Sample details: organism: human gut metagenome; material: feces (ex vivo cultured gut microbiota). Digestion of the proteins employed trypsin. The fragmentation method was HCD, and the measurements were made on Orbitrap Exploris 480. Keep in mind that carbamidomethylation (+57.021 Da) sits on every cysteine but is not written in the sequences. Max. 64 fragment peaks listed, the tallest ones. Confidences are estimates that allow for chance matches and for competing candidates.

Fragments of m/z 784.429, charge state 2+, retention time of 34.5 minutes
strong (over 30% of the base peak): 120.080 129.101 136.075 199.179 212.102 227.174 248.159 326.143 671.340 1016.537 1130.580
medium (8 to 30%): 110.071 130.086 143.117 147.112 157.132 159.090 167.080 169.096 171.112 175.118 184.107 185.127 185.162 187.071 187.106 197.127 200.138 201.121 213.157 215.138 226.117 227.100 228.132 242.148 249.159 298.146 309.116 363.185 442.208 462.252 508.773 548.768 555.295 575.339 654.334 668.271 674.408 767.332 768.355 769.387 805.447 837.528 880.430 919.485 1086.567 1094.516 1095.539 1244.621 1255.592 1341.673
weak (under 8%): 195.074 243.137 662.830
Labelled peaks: 129.101 [y1-H2O], 130.086 [y1-NH3], 147.112 [y1], 184.107 [int. PN-CO], 185.162 [int. VI-CO], 199.179 [a2], 212.102 [int. PN], 213.157 [int. VI], 227.174 [b2], 248.159 [y2], 326.143 [int. PNN], 363.185 [y3], 442.208 [int. PNMV], 462.252 [y4], 508.773 [y9^2], 555.295 [int. PNMVI], 575.339 [y5], 662.830 [y12-NH3^2], 671.340 [y12^2], 674.408 [y6], 805.447 [y7], 919.485 [y8], 1016.537 [y9], 1130.580 [y10], 1244.621 [y11], 1341.673 [y12]
Call: LLPNNPNMVIVDTK - 99%
PTMs: none
Explained intensity: 63%
Bond coverage: 12 of 13
Neutral mass: 1566.843 Da
Cleavage: one end was not made by the enzyme
Stretches of unproven order: none